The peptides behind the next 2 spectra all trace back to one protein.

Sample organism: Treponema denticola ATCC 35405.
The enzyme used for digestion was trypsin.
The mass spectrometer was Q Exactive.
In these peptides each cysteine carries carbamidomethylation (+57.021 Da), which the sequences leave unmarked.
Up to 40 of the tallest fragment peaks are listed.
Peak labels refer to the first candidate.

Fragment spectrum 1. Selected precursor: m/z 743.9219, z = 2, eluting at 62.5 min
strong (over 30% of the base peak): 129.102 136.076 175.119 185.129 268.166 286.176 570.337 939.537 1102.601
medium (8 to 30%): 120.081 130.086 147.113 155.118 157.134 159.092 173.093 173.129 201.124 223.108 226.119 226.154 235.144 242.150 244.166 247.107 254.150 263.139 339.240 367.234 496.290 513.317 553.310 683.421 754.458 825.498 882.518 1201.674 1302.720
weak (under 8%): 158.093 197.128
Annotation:
mz,ion
175.119,y(1)
513.317,y(4)
570.337,y(5)
683.421,y(6)
754.458,y(7)
825.498,y(8)
882.518,y(9)
939.537,y(10)
1102.601,y(11)
1201.674,y(12)
1302.720,y(13)
185.129,b(2)
286.176,b(3)
158.093,y(1)-NH3
496.290,y(4)-NH3
553.310,y(5)-NH3
268.166,b(3)-H2O
367.234,b(4)-H2O
157.134,a(2)
173.093,internal AT
173.129,internal TV-CO
201.124,internal TV
226.119,internal PQ
235.144,internal VY-CO
242.150,internal QL
263.139,internal VY
136.076,Y immonium
Ranked matches:
- IATVYGGAAIGPQLR | 99%

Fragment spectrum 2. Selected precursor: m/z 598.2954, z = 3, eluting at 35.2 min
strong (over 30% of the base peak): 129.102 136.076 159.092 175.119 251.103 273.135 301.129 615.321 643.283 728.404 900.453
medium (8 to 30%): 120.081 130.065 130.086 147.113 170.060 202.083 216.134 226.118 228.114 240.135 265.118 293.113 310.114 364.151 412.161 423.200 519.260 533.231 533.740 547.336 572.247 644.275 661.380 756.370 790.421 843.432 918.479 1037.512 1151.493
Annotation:
mz,ion
175.119,y(1)
615.321,y(5)
728.404,y(6)
843.432,y(7)
900.453,y(8)
1037.512,y(9)
519.260,y(9)^2
301.129,b(2)
572.247,b(5)
643.283,b(6)
756.370,b(7)
412.161,b(3)-H2O
273.135,a(2)
226.118,internal PQ
265.118,internal YE-CO
293.113,internal YE
310.114,internal HGD
364.151,internal YEA
423.200,internal LHGD
136.076,Y immonium
Ranked matches:
- HYEAAALHGDIPQSQR | 99%

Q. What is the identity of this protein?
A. ATP-dependent RNA helicase, DEAD/DEAH box family (TDE_2109, Q73KV8).

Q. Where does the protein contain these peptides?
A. IATVYGGAAIGPQLR (103-117), HYEAAALHGDIPQSQR (266-281).

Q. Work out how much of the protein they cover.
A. Out of 570 residues, 31; that is 5%.